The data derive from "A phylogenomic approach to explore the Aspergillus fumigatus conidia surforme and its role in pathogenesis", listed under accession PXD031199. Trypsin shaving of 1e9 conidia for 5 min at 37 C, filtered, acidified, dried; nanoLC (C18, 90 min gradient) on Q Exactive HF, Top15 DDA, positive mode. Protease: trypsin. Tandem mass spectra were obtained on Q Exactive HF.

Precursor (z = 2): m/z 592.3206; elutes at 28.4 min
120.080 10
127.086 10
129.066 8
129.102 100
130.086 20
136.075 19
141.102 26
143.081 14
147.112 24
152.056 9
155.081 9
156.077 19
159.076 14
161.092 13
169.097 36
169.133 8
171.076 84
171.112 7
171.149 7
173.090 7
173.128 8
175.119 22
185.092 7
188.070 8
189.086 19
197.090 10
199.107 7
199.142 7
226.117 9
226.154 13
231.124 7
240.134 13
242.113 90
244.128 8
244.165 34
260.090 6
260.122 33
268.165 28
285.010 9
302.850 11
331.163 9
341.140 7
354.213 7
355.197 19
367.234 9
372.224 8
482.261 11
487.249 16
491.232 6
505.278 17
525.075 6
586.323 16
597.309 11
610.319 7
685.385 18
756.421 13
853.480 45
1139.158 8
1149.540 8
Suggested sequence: STAAPAVVDQPK [almost certain, 99%]
Modifications: none; Chemical formula: C51H86N14O18; Calculated mass: 1182.6245 Da; Mass error: +1.9 ppm; Intensity explained: 75%; Cleavages seen: 10 of 11; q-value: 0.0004; Residues whose order the peaks leave open: S1-T2
Marked peaks:
m/z 129.102: y1-H2O
m/z 242.113: b3-H2O
m/z 171.076: b2-H2O
m/z 853.480: y8
m/z 169.097: internal AP
m/z 244.165: y2
m/z 260.122: b3
m/z 268.165: internal PAV
m/z 141.102: internal AP-CO
m/z 147.112: y1
m/z 130.086: y1-NH3
m/z 189.086: b2
m/z 355.197: y3-NH3
m/z 685.385: y6
m/z 586.323: y5
m/z 487.249: y4
m/z 143.081: internal AA
m/z 161.092: a2
m/z 756.421: y7
m/z 240.134: internal AAP
m/z 226.154: y2-H2O
m/z 482.261: internal PAVVD
m/z 226.117: internal QP
m/z 331.163: b4
m/z 367.234: internal PAVV
m/z 155.081: internal TA-H2O
m/z 244.128: internal TAA
m/z 372.224: y3
m/z 610.319: internal PAVVDQ
m/z 171.112: internal AV
m/z 354.213: y3-H2O
m/z 171.149: internal VV-CO
m/z 173.090: internal TA
m/z 199.142: internal VV